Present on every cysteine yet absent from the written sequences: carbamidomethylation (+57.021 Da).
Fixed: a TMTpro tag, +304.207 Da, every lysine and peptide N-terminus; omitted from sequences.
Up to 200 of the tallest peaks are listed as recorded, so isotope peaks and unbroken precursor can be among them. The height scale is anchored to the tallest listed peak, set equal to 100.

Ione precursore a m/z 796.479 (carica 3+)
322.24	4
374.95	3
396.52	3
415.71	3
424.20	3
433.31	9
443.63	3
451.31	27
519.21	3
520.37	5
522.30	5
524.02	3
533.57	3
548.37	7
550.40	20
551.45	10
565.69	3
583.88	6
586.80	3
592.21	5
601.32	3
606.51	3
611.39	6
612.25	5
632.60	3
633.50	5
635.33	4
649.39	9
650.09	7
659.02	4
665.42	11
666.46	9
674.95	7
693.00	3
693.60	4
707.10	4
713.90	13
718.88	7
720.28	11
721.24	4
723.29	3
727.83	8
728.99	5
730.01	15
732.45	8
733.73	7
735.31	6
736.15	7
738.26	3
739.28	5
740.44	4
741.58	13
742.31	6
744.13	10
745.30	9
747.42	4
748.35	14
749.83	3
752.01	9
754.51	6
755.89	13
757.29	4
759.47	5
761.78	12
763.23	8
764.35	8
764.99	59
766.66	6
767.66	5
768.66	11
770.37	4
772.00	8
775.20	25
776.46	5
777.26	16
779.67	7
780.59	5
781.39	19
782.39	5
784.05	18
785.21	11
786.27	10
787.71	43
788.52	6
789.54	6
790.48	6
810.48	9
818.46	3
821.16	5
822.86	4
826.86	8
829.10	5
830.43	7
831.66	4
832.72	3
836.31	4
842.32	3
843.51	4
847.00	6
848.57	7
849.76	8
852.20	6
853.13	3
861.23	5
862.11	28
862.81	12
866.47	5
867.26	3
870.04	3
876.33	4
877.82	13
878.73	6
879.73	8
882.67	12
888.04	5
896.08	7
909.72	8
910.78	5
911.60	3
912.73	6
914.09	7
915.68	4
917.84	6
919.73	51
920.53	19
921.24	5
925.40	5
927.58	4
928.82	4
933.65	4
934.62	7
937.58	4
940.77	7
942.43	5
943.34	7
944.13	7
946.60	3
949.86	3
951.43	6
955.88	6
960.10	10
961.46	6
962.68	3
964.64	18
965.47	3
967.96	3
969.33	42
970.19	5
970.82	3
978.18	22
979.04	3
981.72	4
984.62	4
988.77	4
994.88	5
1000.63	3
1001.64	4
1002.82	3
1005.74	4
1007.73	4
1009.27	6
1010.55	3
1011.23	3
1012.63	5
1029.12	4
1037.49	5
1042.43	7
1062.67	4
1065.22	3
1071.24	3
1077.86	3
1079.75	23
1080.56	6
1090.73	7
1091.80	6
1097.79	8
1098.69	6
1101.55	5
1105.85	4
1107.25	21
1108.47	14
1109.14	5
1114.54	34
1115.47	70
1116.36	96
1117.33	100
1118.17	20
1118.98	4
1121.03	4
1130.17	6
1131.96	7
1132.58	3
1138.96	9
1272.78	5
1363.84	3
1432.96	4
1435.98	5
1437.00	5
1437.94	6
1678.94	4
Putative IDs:
- QSINTIESLKDVK (0.99)
Mods: only the fixed ones
Matched intensity: 16%
Observed mass: 2386.415 Da
Peak labels: 451.31 [y1], 520.37 [b2], 550.40 [y2], 649.39 [y6++], 665.42 [y3], 713.90 [y7++], 747.42 [b4], 848.57 [b5], 862.11 [b10++], 919.73 [b11++], 960.10 [b12-H2O++], 969.33 [b12++], 978.18 [y12++], 1079.75 [y4-H2O], 1080.56 [y4-H2O isotope], 1097.79 [y4], 1098.69 [y4 isotope]

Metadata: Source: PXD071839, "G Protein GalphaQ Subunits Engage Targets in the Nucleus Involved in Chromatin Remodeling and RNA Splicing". The sample originates from Homo sapiens. Recorded for this sample: strain: HEK293A; material: cells; extract: streptavidin pulldown of biotinylated proteins; multiplexed conditions: Galphaq(Q209L)-TurboID, Galphaq(wild type)-TurboID, TurboID-CaaX control. Proteolysis: trypsin. MS/MS on Orbitrap Fusion, fragmentation by CID. Fragments were measured at unit resolution, so match them within 0.5 m/z.